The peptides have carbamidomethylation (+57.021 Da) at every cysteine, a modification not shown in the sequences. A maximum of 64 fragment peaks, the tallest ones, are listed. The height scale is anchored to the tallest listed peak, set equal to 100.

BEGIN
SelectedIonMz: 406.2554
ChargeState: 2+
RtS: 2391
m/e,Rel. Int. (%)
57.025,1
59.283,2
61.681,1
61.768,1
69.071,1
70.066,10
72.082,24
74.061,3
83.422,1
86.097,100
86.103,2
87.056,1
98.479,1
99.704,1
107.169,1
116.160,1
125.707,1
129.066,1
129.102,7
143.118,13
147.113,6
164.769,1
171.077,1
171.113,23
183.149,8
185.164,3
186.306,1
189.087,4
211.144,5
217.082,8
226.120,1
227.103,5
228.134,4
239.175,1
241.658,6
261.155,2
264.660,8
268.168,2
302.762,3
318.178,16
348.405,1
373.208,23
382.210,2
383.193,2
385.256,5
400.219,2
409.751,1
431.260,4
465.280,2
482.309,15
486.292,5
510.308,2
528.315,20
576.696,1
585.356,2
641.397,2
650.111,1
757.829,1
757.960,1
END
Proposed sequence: VAIPIGNK
Estimated probability: 99%
Modifications: none
Calculated mass: 810.4963 Da
Intensity explained: 67%
Bonds covered: 6 of 7
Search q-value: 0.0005
Fragment ions: 70.066 immonium P, 72.082 immonium V, 86.097 immonium L/I, 87.056 immonium N, 129.102 y1-H2O, 143.118 a2, 147.113 y1, 171.113 b2, 183.149 internal-IP-CO, 211.144 internal-IP, 261.155 y2, 264.660 y5++, 268.168 internal-PIG, 318.178 y3, 382.210 internal-PIGN, 431.260 y4, 528.315 y5, 641.397 y6
Probably co-isolated: GGIVLPEK (2+), giving 228.134 b3, 373.208 y3, 486.292 y4, 585.356 y5

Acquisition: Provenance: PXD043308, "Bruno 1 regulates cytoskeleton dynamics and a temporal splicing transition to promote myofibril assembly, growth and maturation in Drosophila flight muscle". The biological material was derived from Drosophila melanogaster. Sample conditions: material: flight muscle. Proteins were digested with trypsin. Note that the data were acquired on Q Exactive HF with HCD fragmentation.